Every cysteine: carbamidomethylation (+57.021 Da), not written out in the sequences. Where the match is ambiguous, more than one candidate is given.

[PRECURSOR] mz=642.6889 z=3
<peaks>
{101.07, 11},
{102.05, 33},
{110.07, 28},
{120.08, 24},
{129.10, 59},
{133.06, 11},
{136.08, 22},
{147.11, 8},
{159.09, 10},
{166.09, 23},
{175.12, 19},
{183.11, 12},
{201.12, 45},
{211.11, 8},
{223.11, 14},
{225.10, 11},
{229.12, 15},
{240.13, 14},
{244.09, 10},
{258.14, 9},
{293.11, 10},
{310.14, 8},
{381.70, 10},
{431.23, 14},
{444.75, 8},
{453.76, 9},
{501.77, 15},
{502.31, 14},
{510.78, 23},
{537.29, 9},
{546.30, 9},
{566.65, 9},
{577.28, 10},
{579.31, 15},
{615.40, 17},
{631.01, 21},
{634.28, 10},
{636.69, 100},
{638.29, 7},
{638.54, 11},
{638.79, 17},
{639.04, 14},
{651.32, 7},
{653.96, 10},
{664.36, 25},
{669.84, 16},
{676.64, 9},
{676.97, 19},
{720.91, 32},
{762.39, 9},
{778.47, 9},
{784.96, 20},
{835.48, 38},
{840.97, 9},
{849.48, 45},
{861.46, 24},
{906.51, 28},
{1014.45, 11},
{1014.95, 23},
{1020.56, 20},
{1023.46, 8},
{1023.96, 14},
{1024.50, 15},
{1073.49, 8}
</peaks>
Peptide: EVEKLGLHNAGYLAQKR
Confidence: 99%
PTMs: none
Monoisotopic mass: 1925.0483 Da
Precursor error: -1.8 ppm
Explained intensity: 57%
Bond coverage: 11 of 16
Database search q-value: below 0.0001
Fragment ions: 101.07 [immonium Q] | 102.05 [a1] | 110.07 [immonium H] | 136.08 [immonium Y] | 175.12 [y1] | 201.12 [a2] | 211.11 [b2-H2O] | 229.12 [b2] | 240.13 [internal-EK-H2O] | 258.14 [internal-EK] | 444.75 [b8-H2O++] | 453.76 [b8++] | 501.77 [b9-H2O++] | 502.31 [y4] | 510.78 [b9++] | 537.29 [b10-H2O++] | 546.30 [b10++] | 566.65 [y15+++] | 579.31 [y10++] | 615.40 [y5] | 636.69 [p-H2O+++] | 664.36 [y12++] | 720.91 [y13++] | 784.96 [y14++] | 835.48 [y7] | 840.97 [y15-NH3++] | 849.48 [y15++] | 906.51 [b8] | 1020.56 [b9]

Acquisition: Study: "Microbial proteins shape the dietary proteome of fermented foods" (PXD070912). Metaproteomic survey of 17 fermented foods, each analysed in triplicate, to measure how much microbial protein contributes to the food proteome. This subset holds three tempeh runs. Sample details: material: tempeh; extract: SDS lysate, S-Trap tryptic peptides. The digestion used trypsin. The mass spectrometer used was Orbitrap Exploris 480, with HCD as the fragmentation method.